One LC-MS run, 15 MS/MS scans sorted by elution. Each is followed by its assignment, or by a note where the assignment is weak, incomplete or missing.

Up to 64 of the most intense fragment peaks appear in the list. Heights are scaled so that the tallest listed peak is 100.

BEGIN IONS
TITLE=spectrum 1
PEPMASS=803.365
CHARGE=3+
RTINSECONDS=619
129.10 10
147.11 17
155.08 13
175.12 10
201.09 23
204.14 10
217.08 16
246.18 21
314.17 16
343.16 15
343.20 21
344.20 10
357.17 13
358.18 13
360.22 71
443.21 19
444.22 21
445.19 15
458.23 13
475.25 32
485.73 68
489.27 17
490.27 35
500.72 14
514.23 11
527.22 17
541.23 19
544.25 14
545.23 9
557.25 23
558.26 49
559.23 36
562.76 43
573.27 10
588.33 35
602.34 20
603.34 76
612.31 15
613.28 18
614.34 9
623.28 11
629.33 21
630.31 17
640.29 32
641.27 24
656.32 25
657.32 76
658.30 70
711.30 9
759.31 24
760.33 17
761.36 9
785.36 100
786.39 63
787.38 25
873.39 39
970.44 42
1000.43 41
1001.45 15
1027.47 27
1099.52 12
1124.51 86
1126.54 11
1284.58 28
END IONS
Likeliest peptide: GESGNKGEP(ox)GAVGQPGPP(ox)GPSGEEGK (less likely)
Observed mass: 2407.073 Da
Identified fragments:
  129.10 y1-H2O
  147.11 y1
  204.14 y2
  343.16 y7-H2O^2
  445.19 y4-NH3
  485.73 y10^2
  500.72 b11^2
  541.23 internal P(ox)GPSGE
  562.76 y12^2
  573.27 b6
  759.31 b8
  760.33 y8
  873.39 y9
  970.44 y10
  1000.43 b11
  1027.47 y11
  1099.52 b12
  1124.51 y12
  1284.58 b14

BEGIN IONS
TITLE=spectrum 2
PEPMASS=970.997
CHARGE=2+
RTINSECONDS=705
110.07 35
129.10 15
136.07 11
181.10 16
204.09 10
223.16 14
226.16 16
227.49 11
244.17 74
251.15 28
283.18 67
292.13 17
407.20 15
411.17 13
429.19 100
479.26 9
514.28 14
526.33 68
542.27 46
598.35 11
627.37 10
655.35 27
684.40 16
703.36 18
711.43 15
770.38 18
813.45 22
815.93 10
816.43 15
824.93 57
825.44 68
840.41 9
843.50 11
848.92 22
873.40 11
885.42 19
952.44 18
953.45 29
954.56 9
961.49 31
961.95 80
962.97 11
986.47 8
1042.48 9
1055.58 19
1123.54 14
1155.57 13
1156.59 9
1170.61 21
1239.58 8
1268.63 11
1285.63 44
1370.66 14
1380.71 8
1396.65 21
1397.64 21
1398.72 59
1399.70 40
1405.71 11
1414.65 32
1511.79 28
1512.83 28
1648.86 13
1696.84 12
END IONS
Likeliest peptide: YQHLLDDNKEGTPGKPK via the M+1 peak (almost certain)
Formula: C85H134N24O28
Intensity explained: 71%
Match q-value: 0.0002
Observed mass: 1939.979 Da (M+1 peak)
Identified fragments:
  110.07 imm H
  129.10 y1-H2O
  136.07 imm Y
  244.17 y2
  251.15 internal HL
  283.18 internal PGK
  292.13 b2
  411.17 b3-H2O
  429.19 b3
  479.26 internal HLLD
  526.33 y5
  542.27 b4
  627.37 y6
  655.35 b5
  684.40 y7
  770.38 b6
  813.45 y8
  815.93 y15-H2O^2
  816.43 y15-NH3^2
  824.93 y15^2
  825.44 y15^2+i
  840.41 b15-NH3^2
  848.92 b15^2
  885.42 b7
  961.49 prec-H2O^2
  1055.58 y10
  1170.61 y11
  1239.58 b10-NH3
  1268.63 y12-NH3
  1285.63 y12
  1380.71 y13-H2O
  1396.65 b12-H2O
  1397.64 b12-NH3
  1398.72 y13
  1414.65 b12
  1511.79 y14
  1648.86 y15
  1696.84 b15

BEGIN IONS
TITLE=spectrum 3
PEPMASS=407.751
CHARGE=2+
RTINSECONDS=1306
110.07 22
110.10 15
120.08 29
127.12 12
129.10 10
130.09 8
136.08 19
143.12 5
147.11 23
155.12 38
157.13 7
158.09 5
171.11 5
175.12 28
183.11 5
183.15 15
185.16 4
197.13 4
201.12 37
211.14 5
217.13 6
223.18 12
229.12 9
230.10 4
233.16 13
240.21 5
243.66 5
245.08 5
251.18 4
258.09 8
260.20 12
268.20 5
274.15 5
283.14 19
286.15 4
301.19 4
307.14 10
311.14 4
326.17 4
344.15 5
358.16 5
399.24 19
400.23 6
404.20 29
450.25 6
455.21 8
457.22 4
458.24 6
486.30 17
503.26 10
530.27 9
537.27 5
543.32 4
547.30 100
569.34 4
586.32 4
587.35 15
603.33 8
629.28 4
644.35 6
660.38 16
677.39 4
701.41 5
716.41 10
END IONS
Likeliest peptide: KAAGEPIK via the M+1 peak (about even)
Observed mass: 813.487 Da (M+1 peak)
Identified fragments:
  129.10 y1-H2O
  130.09 y1-NH3
  147.11 y1
  183.11 b2-NH3
  260.20 y2
  486.30 y4
  537.27 b6-NH3
  543.32 y5

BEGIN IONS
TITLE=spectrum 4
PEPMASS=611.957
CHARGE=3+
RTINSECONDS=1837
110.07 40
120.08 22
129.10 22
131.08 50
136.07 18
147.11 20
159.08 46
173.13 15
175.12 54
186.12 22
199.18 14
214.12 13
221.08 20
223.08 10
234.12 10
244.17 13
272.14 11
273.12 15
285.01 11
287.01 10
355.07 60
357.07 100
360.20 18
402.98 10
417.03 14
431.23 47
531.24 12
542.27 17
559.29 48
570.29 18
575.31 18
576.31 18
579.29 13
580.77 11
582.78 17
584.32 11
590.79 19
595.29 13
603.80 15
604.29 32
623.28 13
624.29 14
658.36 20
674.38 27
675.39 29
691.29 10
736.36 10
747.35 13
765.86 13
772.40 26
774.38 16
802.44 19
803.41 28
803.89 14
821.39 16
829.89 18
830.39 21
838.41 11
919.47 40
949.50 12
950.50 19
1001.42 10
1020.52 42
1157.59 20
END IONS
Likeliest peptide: SAQN(deam)FQHTFNVQAANR (highly likely); or SAQNFQ(deam)HTFNVQAANR (less likely)
These differ only in where the modification sits.
Formula: C78H116N26O26
Intensity explained: 47%
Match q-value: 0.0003
Observed mass: 1832.849 Da
Identified fragments for the leading candidate:
  110.07 imm H
  120.08 imm F
  131.08 a2
  159.08 b2
  175.12 y1
  186.12 internal NV-CO
  214.12 internal NV
  272.14 y2-NH3
  360.20 y3
  431.23 y4
  542.27 y5-NH3
  559.29 y5
  570.29 y10-H2O^2
  579.29 y10^2
  658.36 y6
  765.86 y13-NH3^2
  772.40 y7
  774.38 y13^2
  821.39 b15-H2O^2
  829.89 y14-NH3^2
  830.39 b15^2
  838.41 y14^2
  919.47 y8
  1020.52 y9
  1157.59 y10

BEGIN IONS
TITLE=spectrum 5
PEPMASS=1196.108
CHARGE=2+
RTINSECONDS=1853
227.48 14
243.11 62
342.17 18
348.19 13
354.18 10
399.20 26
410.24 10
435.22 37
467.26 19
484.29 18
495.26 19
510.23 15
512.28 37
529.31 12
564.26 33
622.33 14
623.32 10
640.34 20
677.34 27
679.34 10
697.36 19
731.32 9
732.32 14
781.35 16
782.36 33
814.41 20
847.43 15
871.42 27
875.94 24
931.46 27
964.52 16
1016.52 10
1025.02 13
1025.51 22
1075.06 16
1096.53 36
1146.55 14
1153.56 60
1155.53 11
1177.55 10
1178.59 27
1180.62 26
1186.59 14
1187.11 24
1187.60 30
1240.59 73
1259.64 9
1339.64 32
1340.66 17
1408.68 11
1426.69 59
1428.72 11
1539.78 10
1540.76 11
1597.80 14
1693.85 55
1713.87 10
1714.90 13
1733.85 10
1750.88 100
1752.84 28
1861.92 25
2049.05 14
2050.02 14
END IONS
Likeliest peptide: GGQVGLQGPGLSVSGPQGHLESGSGK via the M+1 peak (almost certain)
Formula: C100H164N32O36
Intensity explained: 71%
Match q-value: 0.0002
Observed mass: 2390.201 Da (M+1 peak)
Identified fragments:
  243.11 b3
  342.17 b4
  348.19 y4
  399.20 b5
  435.22 y5
  484.29 a6
  495.26 b6-NH3
  512.28 b6
  564.26 y6
  622.33 b7-H2O
  623.32 b7-NH3
  640.34 b7
  677.34 y7
  679.34 b8-H2O
  697.36 b8
  814.41 y8
  847.43 y18^2
  871.42 y9
  875.94 y19^2
  931.46 y20-NH3^2
  964.52 b11
  1016.52 y22-NH3^2
  1025.02 y22^2
  1096.53 y11
  1153.56 y12
  1186.59 prec-H2O^2
  1187.11 prec-NH3^2
  1240.59 y13
  1339.64 y14
  1408.68 y15-H2O
  1426.69 y15
  1539.78 y16
  1693.85 y18
  1713.87 b19
  1733.85 y19-NH3
  1750.88 y19
  1861.92 y20-NH3
  2049.05 y22

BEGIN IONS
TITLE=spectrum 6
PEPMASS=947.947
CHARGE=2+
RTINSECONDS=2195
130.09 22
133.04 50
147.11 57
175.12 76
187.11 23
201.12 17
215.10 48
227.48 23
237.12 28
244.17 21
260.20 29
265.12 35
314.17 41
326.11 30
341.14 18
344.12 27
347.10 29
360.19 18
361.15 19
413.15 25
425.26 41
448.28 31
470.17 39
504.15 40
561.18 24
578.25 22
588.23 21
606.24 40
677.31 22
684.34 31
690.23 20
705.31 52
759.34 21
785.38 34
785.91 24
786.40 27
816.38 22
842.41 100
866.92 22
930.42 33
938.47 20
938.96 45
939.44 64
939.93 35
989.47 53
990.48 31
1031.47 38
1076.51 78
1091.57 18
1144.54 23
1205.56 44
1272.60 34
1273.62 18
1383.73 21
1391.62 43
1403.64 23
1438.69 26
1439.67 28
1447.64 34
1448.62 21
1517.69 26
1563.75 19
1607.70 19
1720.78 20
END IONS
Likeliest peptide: YTLNMQISSQGSDSTLK, carrying a sodium ion in place of a proton (+21.982 Da) at an undetermined site (highly likely)
Observed mass: 1893.879 Da
Identified fragments:
  130.09 y1-NH3
  147.11 y1
  237.12 a2
  260.20 y2
  265.12 b2
  360.19 b3-H2O
  448.28 y4
  759.34 y14^2
  939.44 prec-NH3^2
  1031.47 y10
  1144.54 y11
  1205.56 b11-H2O
  1272.60 y12
  1403.64 y13
  1517.69 y14

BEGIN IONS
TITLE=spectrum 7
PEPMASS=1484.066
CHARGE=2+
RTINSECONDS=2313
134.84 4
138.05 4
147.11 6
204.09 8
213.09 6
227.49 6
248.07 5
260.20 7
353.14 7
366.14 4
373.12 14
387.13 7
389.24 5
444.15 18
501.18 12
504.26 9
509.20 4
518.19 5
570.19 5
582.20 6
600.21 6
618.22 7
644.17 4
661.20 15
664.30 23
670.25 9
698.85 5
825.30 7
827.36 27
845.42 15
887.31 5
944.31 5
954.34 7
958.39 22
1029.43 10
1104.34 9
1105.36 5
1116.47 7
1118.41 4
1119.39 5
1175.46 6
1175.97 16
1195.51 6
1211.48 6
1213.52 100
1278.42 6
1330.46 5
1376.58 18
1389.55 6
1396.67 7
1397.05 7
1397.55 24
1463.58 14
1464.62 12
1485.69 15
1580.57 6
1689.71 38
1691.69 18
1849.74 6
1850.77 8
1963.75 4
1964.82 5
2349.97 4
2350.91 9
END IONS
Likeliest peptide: SSPN(deam)C(cam)APEC(cam)NC(cam)PESYPSAMYC(cam)DELK (highly likely)
Formula: C120H179N31O47S5
Intensity explained: 60%
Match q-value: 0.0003
Observed mass: 2966.117 Da
Identified fragments:
  147.11 y1
  213.09 internal PN(deam)
  260.20 y2
  373.12 internal PN(deam)C(cam)
  387.13 internal PEC(cam)
  389.24 y3
  444.15 internal PN(deam)C(cam)A
  501.18 internal PEC(cam)N
  504.26 y4
  518.19 internal C(cam)DEL
  600.21 b6-H2O
  618.22 b6
  661.20 internal PEC(cam)NC(cam)
  664.30 y5
  670.25 internal PN(deam)C(cam)APE
  827.36 y6
  958.39 y7
  1029.43 y8
  1116.47 y9
  1175.46 y19^2
  1175.97 y19^2+i
  1195.51 y10-H2O
  1213.52 y10
  1278.42 b11
  1376.58 y11
  1689.71 y14
  1849.74 y15

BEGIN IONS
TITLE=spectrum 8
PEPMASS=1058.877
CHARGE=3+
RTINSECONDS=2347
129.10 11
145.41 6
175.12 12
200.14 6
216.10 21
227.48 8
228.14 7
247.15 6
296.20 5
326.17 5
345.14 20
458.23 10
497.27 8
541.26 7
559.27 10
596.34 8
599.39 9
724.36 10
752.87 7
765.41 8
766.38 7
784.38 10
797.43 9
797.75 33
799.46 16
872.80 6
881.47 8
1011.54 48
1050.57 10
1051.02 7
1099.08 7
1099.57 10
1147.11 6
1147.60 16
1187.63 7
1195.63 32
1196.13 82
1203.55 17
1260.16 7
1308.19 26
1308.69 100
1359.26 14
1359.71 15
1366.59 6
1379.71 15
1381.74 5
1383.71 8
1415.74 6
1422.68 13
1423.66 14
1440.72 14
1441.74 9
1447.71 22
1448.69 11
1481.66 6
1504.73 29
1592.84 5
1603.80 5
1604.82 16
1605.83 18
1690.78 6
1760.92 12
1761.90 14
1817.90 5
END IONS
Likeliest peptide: SQELTPGAPPPGPQ(deam)PRPPTAADPDAEPTLLR (more likely than not)
Observed mass: 3173.609 Da
Identified fragments:
  175.12 y1
  216.10 b2
  345.14 b3
  458.23 b4
  497.27 y9-H2O^2
  541.26 b5-H2O
  559.27 b5
  599.39 y5
  766.38 b8-H2O
  784.38 b8
  799.46 y7
  1011.54 y9
  1099.08 y21^2
  1099.57 y21^2+i
  1147.60 y22^2
  1187.63 y23-NH3^2
  1196.13 y23^2
  1260.16 y25^2
  1308.69 y26^2
  1415.74 y28^2

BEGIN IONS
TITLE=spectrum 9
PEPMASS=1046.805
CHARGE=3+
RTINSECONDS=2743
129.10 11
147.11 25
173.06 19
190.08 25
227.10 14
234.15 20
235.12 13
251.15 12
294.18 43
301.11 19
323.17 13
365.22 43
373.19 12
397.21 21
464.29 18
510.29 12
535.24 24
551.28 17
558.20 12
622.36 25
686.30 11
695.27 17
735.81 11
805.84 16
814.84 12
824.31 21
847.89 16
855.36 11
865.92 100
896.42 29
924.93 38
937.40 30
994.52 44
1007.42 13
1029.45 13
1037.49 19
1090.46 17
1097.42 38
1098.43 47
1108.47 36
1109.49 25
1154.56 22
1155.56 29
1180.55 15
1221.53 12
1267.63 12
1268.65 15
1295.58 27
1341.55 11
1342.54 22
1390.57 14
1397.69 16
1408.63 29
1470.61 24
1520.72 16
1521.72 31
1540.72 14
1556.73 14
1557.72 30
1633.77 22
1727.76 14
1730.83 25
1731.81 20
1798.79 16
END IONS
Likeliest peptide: N(deam)GQPESEDKYGTTPPQLDADSSYFLYSK (highly likely)
Formula: C138H200N32O52
Intensity explained: 27%
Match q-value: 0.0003
Observed mass: 3137.393 Da
Identified fragments:
  129.10 y1-H2O
  147.11 y1
  173.06 b2
  234.15 y2
  301.11 b3
  323.17 internal PPQ
  397.21 y3
  510.29 y4
  551.28 internal PPQLD
  558.20 internal PESED
  686.30 internal PESEDK
  865.92 y15^2
  1180.55 y10
  1295.58 y11
  1390.57 b13-H2O
  1633.77 y14
  1730.83 y15

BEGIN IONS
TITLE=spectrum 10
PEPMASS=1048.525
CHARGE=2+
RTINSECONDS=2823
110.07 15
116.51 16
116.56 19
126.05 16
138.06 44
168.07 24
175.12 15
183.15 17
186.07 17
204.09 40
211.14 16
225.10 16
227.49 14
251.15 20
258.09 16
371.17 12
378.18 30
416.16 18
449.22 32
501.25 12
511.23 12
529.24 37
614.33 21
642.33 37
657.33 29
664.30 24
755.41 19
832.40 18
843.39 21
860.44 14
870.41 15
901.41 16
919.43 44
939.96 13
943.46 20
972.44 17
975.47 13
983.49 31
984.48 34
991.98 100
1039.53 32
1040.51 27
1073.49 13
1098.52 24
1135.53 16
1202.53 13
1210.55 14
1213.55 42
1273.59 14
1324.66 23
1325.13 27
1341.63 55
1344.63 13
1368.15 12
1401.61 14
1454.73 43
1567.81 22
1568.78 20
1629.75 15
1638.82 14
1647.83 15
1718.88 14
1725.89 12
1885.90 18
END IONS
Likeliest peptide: IPC(cam)SALLKDDITQAVAC(cam)AK plus a sodium ion in place of a proton (+21.982 Da), site not determined (highly likely)
Observed mass: 2095.035 Da
Identified fragments:
  183.15 a2
  211.14 b2
  258.09 internal PC(cam)
  371.17 b3
  378.18 y3
  416.16 internal PC(cam)SA
  449.22 y4
  501.25 a5
  511.23 b5-H2O
  529.24 b5
  614.33 a6
  642.33 b6
  755.41 b7
  939.96 b17^2
  943.46 y17^2
  975.47 b18^2
  991.98 y18^2
  1039.53 prec-H2O^2
  1098.52 y10
  1135.53 b10
  1213.55 y11
  1341.63 y12
  1454.73 y13
  1567.81 y14
  1647.83 b15
  1718.88 b16
  1725.89 y16
  1885.90 y17

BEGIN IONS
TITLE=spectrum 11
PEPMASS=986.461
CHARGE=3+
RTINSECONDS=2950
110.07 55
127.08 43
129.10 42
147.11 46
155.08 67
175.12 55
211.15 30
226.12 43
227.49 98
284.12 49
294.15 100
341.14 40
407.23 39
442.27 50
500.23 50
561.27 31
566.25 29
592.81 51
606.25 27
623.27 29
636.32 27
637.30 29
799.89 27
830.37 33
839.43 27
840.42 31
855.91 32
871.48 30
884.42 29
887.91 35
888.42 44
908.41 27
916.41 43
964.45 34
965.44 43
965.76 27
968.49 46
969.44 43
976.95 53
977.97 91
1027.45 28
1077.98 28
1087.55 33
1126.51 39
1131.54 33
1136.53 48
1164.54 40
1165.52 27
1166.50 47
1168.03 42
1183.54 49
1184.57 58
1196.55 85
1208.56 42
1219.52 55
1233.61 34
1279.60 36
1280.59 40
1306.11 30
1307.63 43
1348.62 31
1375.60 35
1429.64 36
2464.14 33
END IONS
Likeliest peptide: GPEGPQGPP(ox)GHVGPP(ox)GP(ox)DEC(cam)EILDIIM(ox)K (less likely); or GPEGPQGPP(ox)GHVGP(ox)P(ox)GPDEC(cam)EILDIIM(ox)K (less likely)
These differ only in where the modification sits.
Observed mass: 2956.361 Da
Identified fragments for the leading candidate:
  110.07 imm H
  127.08 a2
  129.10 y1-H2O
  147.11 y1
  155.08 b2
  284.12 b3
  294.15 y2
  341.14 b4
  407.23 y3
  561.27 internal PP(ox)GHVG
  566.25 b6
  606.25 b7-NH3
  623.27 b7
  830.37 y14-H2O^2
  855.91 y15-CH4SO^2
  884.42 y16-CH4SO^2
  887.91 y15^2
  916.41 y16^2
  1027.45 b11
  1126.51 b12
  1165.52 b13-H2O
  1166.50 b13-NH3
  1168.03 y21^2
  1183.54 b13
  1196.55 y22^2
  1219.52 b24^2
  1279.60 y10
  1280.59 b14

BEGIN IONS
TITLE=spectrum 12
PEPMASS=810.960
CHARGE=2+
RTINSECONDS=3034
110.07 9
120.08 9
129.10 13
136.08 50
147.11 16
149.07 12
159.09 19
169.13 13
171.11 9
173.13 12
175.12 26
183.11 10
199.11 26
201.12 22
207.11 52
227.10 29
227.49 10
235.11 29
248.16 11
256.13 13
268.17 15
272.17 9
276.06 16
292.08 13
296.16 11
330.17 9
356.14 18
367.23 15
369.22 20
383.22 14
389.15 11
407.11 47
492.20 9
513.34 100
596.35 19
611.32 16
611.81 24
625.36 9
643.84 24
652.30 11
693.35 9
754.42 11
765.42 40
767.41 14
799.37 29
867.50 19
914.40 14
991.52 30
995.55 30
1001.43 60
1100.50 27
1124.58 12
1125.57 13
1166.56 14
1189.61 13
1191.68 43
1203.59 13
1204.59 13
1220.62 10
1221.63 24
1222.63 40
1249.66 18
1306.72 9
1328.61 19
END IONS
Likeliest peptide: VTLDPVQLESHLLR via the M+1 peak (almost certain)
Formula: C72H122N20O22
Intensity explained: 17%
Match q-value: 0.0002
Observed mass: 1619.905 Da (M+1 peak)
Identified fragments:
  110.07 imm H
  173.13 a2
  175.12 y1
  183.11 b2-H2O
  201.12 b2
  596.35 y10^2
  625.36 b6
  754.42 y6
  867.50 y7
  995.55 b9
  1191.68 y10
  1306.72 y11

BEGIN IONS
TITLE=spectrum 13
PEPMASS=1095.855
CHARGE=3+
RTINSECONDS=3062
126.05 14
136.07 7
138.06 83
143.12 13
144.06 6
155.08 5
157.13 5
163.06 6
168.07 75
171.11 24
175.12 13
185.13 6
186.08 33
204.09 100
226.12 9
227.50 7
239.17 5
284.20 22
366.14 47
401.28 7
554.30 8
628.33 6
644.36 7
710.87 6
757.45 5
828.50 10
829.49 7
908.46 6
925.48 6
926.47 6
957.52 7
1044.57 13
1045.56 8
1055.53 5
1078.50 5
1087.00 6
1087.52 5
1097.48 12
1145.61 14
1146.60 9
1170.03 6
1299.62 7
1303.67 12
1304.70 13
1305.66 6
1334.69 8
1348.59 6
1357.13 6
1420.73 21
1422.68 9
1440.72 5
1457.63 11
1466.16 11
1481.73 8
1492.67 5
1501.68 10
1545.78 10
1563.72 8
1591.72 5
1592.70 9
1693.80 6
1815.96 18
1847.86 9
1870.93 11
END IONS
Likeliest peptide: AVLASMDN(deam)ENMHTPDIGGQGTTSEAIQDIIR (less likely); or AVLASMDNEN(deam)MHTPDIGGQGTTSEAIQDIIR (less likely)
These differ only in where the modification sits.
Observed mass: 3284.543 Da
Identified fragments for the leading candidate:
  143.12 a2
  171.11 b2
  175.12 y1
  284.20 b3
  401.28 y3
  757.45 y6
  828.50 y7
  1044.57 y9
  1145.61 y10
  1299.62 y24^2
  1303.67 y12
  1348.59 y25-NH3^2
  1357.13 y25^2
  1457.63 y27-NH3^2
  1466.16 y27^2
  1492.67 y28-H2O^2
  1501.68 y28^2
  1545.78 y15
  1870.93 y18

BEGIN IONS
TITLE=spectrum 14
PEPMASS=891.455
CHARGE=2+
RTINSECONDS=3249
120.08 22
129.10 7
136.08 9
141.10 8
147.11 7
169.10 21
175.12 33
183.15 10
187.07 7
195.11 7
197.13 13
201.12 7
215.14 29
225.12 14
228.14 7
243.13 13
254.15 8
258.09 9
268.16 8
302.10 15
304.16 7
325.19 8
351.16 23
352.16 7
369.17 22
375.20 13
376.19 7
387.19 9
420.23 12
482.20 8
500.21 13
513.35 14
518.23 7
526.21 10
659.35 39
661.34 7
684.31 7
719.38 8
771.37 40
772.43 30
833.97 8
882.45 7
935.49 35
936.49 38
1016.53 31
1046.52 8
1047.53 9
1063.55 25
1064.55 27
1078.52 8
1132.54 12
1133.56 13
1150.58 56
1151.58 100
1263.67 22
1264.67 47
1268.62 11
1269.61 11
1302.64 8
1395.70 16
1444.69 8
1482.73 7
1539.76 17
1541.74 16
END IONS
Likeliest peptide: ELGSMLSQYLGNIAER via the M+1 peak (almost certain)
Formula: C76H125N21O26S
Intensity explained: 57%
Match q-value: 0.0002
Observed mass: 1780.895 Da (M+1 peak)
Identified fragments:
  136.08 imm Y
  175.12 y1
  215.14 a2
  225.12 b2-H2O
  243.13 b2
  304.16 y2
  369.17 b4-H2O
  375.20 y3
  387.19 b4
  500.21 b5-H2O
  518.23 b5
  659.35 y6
  772.43 y7
  935.49 y8
  936.49 y8+i
  1046.52 y9-NH3
  1047.53 y9-NH3+i
  1063.55 y9
  1064.55 y9+i
  1133.56 y10-NH3
  1150.58 y10
  1151.58 y10+i
  1263.67 y11
  1264.67 y11+i

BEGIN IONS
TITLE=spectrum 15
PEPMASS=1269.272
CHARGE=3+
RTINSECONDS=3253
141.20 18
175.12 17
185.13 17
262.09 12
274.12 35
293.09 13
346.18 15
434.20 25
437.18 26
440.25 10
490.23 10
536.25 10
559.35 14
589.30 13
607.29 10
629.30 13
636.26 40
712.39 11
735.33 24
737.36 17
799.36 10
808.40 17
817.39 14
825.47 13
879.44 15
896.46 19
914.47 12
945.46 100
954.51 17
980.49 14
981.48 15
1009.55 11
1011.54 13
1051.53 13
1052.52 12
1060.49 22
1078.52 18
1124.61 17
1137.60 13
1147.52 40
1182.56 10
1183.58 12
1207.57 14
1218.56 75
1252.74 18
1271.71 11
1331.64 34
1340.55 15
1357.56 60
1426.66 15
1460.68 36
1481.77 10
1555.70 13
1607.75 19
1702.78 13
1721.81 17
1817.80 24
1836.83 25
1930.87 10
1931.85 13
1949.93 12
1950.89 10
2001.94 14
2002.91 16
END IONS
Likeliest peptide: NVASDEFKDMKALVSSMLDNFEIASDPIVSDSGDR via the M+3 peak (highly likely)
Formula: C161H256N42O60S2
Intensity explained: 40%
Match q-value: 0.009
Observed mass: 3804.794 Da (M+3 peak)
Identified fragments:
  175.12 y1
  434.20 y4
  490.23 internal LDNF
  636.26 y6
  735.33 y7
  945.46 y9
  1060.49 y10
  1147.52 y11
  1218.56 y12
  1331.64 y13
  1460.68 y14
  1607.75 y15
  1721.81 y16
  1836.83 y17
  1949.93 y18

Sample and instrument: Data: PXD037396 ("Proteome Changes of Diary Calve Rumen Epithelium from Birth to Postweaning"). Sample source (organism): Bos taurus. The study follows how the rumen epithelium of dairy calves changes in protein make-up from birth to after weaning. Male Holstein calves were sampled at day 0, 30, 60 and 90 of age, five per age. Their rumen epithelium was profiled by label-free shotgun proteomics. The sample: strain: Holstein; material: rumen epithelium. Protein cleavage by trypsin. Instrument: Q Exactive HF, HCD.